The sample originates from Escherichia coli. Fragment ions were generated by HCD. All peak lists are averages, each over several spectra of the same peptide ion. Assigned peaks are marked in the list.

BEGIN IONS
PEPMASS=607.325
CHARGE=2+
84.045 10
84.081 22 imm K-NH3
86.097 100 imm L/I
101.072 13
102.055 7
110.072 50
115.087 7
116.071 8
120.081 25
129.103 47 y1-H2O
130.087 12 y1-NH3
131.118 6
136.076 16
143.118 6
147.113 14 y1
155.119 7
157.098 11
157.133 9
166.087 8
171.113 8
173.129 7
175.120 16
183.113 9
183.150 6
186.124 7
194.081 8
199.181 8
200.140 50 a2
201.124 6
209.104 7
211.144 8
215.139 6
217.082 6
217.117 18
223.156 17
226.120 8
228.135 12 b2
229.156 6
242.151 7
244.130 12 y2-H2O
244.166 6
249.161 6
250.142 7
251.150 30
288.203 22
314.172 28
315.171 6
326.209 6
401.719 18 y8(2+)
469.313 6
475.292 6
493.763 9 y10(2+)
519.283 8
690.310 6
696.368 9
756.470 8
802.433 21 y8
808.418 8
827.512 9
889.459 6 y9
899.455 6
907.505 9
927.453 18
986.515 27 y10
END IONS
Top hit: NLPSPTVVSGDK (high)
Modifications: none
Theoretical neutral mass: 1212.6350 Da